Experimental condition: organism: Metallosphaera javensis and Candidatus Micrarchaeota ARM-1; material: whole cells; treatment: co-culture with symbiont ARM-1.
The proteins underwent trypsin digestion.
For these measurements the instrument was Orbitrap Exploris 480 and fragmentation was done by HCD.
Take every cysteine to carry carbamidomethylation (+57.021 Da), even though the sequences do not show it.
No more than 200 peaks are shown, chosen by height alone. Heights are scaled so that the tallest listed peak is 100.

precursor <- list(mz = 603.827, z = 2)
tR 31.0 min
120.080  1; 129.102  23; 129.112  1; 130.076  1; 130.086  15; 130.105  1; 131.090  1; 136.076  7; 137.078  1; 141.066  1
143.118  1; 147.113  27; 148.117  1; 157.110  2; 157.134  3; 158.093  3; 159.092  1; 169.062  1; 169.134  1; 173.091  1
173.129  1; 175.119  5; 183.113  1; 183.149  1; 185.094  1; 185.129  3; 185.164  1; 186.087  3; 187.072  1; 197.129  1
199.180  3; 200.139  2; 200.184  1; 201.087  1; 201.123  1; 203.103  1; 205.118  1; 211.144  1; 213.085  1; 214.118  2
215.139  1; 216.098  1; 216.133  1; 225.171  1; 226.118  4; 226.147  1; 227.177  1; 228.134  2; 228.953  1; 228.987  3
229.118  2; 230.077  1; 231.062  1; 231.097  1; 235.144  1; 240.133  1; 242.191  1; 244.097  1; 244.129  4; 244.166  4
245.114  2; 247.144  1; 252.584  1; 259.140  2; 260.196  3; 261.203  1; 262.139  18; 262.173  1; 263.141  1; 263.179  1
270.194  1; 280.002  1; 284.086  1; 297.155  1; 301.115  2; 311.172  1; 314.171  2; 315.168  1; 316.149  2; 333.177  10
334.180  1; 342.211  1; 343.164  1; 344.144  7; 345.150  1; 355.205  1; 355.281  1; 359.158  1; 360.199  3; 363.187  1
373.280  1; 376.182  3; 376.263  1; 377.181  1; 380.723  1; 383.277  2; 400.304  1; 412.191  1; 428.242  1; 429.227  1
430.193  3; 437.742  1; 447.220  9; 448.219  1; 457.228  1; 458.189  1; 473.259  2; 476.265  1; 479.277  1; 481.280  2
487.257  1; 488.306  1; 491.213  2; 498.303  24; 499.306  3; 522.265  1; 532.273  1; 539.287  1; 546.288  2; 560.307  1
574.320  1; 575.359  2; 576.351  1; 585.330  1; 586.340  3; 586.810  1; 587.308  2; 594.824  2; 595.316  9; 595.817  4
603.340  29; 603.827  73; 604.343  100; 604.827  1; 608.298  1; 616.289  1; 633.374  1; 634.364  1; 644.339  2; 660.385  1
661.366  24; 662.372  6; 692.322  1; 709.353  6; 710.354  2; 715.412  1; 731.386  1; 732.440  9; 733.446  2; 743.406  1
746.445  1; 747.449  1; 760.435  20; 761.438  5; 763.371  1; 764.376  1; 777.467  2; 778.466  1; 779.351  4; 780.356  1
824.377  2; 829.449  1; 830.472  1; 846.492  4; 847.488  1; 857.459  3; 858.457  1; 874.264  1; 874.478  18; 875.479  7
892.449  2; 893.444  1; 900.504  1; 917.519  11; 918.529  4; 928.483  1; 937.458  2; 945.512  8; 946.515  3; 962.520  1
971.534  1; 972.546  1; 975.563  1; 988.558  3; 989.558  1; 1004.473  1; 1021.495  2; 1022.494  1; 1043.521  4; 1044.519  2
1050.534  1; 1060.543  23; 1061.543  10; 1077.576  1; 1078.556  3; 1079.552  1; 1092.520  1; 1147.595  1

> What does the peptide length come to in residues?
It contains 10 residues.

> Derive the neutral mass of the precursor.
With 1.00728 as the proton mass, (m/z − 1.00728) × 2 = 1205.639 Da.

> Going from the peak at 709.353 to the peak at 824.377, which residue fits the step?
Between the peaks lies a gap of 115.024, matching aspartate (D), for which the residue mass is 115.027.

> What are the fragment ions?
[(147.113, "y1+ +K"), (262.139, "y2+ +D"), (333.177, "y3+ +A"), (447.220, "y4+ +N"), (546.288, "y5+ +V"), (709.353, "y6+ +Y"), (824.377, "y7+ +D"), (937.458, "y8+ +L"), (270.194, "b2+ +RI"), (383.277, "b3+ +L"), (498.303, "b4+ +D"), (661.366, "b5+ +Y"), (760.435, "b6+ +V"), (380.723, "b6++"), (874.478, "b7+ +N"), (437.742, "b7++"), (945.512, "b8+ +A"), (473.259, "b8++"), (1060.543, "b9+ +D"), (129.102, "y1-H2O+"), (130.086, "y1-NH3+"), (244.129, "y2-H2O+"), (245.114, "y2-NH3+"), (315.168, "y3-H2O+"), (316.149, "y3-NH3+"), (430.193, "y4-NH3+"), (692.322, "y6-NH3+"), (481.280, "b4-NH3+"), (644.339, "b5-NH3+"), (743.406, "b6-NH3+"), (857.459, "b7-NH3+"), (429.227, "b7-NH3++"), (928.483, "b8-NH3+"), (1043.521, "b9-NH3+"), (522.265, "b9-NH3++"), (129.112, "a1+"), (355.281, "a3+"), (633.374, "a5+"), (732.440, "a6+"), (917.519, "a8+"), (594.824, "precursor-H2O++"), (595.316, "precursor-NH3++"), (603.827, "precursor++"), (158.093, "internal-NA-CO"), (186.087, "internal-NA"), (187.072, "internal-AD"), (199.180, "internal-IL-CO"), (201.123, "internal-LD-CO"), (214.118, "internal-VN"), (227.177, "internal-IL"), (229.118, "internal-LD"), (235.144, "internal-YV-CO"), (263.141, "internal-YV"), (301.115, "internal-NAD"), (377.181, "internal-YVN"), (448.219, "internal-YVNA"), (136.076, "immonium Y"), (131.090, "y1-NH3+ isotope"), (137.078, "immonium Y isotope"), (148.117, "y1+ isotope"), (200.184, "internal-IL-CO isotope"), (334.180, "y3+ isotope"), (499.306, "b4+ isotope"), (595.817, "precursor-NH3++ isotope"), (662.372, "b5+ isotope"), (710.354, "y6+ isotope"), (733.446, "a6+ isotope"), (761.438, "b6+ isotope"), (858.457, "b7-NH3+ isotope"), (875.479, "b7+ isotope"), (918.529, "a8+ isotope"), (946.515, "b8+ isotope"), (1044.519, "b9-NH3+ isotope"), (1061.543, "b9+ isotope")]

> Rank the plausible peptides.
1. RILDYVNADK (0.99)

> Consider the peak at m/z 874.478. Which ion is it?
The peak at m/z 874.478 is assigned to b7+, which represents the first 7 residues (RILDYVN), charge 1+.

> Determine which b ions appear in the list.
b2, b3, b4, b5, b6, b7, b8 and b9.

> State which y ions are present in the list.
y1, y2, y3, y4, y5, y6, y7 and y8.